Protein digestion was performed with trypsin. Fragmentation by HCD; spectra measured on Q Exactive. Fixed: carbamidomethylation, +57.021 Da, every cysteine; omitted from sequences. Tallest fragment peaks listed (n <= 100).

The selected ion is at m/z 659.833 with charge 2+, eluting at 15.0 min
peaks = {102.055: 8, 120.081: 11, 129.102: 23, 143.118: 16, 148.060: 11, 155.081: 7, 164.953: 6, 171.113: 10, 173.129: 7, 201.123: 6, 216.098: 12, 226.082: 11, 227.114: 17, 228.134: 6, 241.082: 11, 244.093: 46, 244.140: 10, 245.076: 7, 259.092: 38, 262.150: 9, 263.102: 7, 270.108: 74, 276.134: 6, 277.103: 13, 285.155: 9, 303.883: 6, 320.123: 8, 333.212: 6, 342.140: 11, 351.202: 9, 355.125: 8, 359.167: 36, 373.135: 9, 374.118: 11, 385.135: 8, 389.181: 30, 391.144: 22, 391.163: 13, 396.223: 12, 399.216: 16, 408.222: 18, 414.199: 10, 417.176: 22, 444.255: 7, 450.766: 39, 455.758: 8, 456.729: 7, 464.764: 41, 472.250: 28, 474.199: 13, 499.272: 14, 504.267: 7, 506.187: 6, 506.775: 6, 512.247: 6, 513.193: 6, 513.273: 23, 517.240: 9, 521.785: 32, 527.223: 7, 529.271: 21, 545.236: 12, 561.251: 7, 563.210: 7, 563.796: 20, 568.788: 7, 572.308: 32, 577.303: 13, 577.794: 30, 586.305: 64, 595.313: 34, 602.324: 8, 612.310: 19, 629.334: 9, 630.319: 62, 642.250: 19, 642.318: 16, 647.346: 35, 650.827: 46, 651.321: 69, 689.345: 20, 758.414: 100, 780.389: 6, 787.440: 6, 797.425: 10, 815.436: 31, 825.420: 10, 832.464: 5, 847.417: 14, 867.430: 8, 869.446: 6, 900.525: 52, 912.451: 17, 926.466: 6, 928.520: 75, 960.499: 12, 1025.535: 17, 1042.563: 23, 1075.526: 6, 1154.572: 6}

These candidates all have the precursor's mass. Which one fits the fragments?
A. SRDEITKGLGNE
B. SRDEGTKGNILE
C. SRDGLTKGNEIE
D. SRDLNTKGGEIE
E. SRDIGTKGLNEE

SRDIGTKGLNEE, choice E.

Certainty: almost certain
Ion assignments: [(102.055, "immonium E"), (143.118, "int IG-CO"), (148.060, "y_1"), (171.113, "int IG"), (216.098, "int NE-CO"), (226.082, "int NE-H2O"), (227.114, "b_2-NH3"), (228.134, "int LN"), (244.093, "int NE"), (244.140, "b_2"), (259.092, "y_2-H2O"), (277.103, "y_2"), (285.155, "int GLN"), (342.140, "b_3-NH3"), (359.167, "b_3"), (373.135, "y_3-H2O"), (374.118, "y_3-NH3"), (391.144, "y_3"), (399.216, "b_8-H2O(2+)"), (408.222, "b_8(2+)"), (414.199, "int GLNE"), (444.255, "a_4"), (455.758, "b_9-H2O(2+)"), (464.764, "b_9(2+)"), (472.250, "b_4"), (512.247, "b_5-NH3"), (513.273, "b_10-NH3(2+)"), (521.785, "b_10(2+)"), (529.271, "b_5"), (561.251, "y_5"), (577.303, "b_11-H2O(2+)"), (577.794, "b_11-NH3(2+)"), (586.305, "b_11(2+)"), (602.324, "a_6"), (612.310, "b_6-H2O"), (630.319, "b_6"), (650.827, "precursor-H2O(2+)"), (651.321, "precursor-NH3(2+)"), (689.345, "y_6"), (758.414, "b_7"), (787.440, "a_8"), (797.425, "b_8-H2O"), (815.436, "b_8"), (847.417, "y_8"), (900.525, "a_9"), (928.520, "b_9"), (960.499, "y_9"), (1025.535, "b_10-NH3"), (1042.563, "b_10"), (1075.526, "y_10"), (1154.572, "b_11-NH3")]